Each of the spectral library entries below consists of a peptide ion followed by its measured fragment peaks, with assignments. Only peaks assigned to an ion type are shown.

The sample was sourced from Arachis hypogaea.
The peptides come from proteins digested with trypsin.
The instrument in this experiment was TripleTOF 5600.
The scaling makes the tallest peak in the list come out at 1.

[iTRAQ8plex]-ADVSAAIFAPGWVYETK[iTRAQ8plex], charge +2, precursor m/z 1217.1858
341.158,0.177 int. PGW
376.243,0.217 b1
590.339,0.315 b3
681.408,0.217 y3
748.412,0.198 b5
819.453,0.434 b6
932.539,0.258 b7
1079.604,0.414 b8
1150.644,0.395 b9
1283.698,0.357 y8
1354.739,0.217 y9
1925.079,1.000 y15-18
Confidence: confident

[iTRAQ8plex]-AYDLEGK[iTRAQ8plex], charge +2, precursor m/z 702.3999
305.211,0.034 whole tag
376.244,0.125 b1
451.312,0.022 y1
508.338,0.048 y2
511.319,0.024 a2
539.320,0.030 b2
637.381,0.023 y3
654.330,0.089 b3
750.464,0.047 y4
767.414,0.029 b4
896.478,0.058 b5
1028.547,0.028 y6
1403.797,1.000 precursor
Confidence: confident

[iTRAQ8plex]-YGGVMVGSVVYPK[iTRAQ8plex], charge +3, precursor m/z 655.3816
305.211,0.117 whole tag
451.318,0.442 y1
468.279,0.102 b1
548.373,1.000 y2
582.326,0.268 b3
681.379,0.482 b4
711.439,0.326 y3
810.495,0.072 y4
812.429,0.094 b5
813.426,0.094 b5 iso1
911.497,0.178 b6
968.511,0.121 b7
1037.537,0.255 b8-18
1055.548,0.093 b8
1154.627,0.073 b9
Confidence: confident